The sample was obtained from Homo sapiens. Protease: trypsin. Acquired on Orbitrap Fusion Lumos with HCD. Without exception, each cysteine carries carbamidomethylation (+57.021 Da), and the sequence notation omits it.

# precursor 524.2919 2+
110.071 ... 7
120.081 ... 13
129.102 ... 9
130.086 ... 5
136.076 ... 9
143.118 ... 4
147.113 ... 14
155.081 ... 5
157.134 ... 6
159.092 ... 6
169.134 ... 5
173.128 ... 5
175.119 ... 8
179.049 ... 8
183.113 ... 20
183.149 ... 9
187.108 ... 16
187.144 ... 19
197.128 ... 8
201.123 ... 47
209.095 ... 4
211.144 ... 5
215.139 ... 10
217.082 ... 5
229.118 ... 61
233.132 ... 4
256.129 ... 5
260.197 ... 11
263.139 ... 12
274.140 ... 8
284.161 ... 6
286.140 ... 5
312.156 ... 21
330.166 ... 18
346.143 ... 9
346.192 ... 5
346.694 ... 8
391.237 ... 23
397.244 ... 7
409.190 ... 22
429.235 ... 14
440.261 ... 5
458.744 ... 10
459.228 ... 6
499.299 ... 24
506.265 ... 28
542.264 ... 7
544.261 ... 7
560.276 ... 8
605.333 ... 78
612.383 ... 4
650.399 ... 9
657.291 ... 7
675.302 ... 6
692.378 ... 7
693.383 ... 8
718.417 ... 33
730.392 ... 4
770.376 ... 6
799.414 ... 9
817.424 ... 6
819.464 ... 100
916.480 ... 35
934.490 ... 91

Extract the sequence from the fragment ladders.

The neutral mass is 1046.569 Da for the 2+ precursor at m/z 524.2919.

Take water plus a proton (19.018) as the start and read the y series from the C-terminus:
y1 147.113: +128.095 = K
y2 260.197: +113.084 = L/I
y3 391.237: +131.040 = M
y4 506.265: +115.028 = D
y5 605.333: +99.068 = V
y6 718.417: +113.084 = L/I
y7 819.464: +101.047 = T
y8 934.490: +115.026 = D
Beyond the last y ion, up to the whole peptide (MH+): 113.09 = L/I

b fragments, read from the N-terminus, starting with one proton (1.007):
b2 229.118: +228.111 = a gap consistent with D + L/I, or E + V, or M + P
b3 330.166: +101.048 = T

Record: peptide IDTIVDMIK, matched; mass 1046.568 Da, calculated. The ladders do not distinguish L from I.

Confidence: 0.99
Assigned peaks:
* 129.102 = y1-18
* 130.086 = y1-17
* 147.113 = y1
* 187.144 = TI-28 internal
* 197.128 = TI-18 internal
* 201.123 = a2
* 215.139 = TI internal
* 217.082 = DT internal
* 229.118 = b2
* 260.197 = y2
* 312.156 = b3-18
* 330.166 = b3
* 346.143 = VDM internal
* 391.237 = y3
* 429.235 = DTIV internal
* 458.744 = y8-18^2+
* 459.228 = IVDM internal
* 506.265 = y4
* 605.333 = y5
* 718.417 = y6
* 770.376 = b7-18
* 819.464 = y7
* 916.480 = y8-18
* 934.490 = y8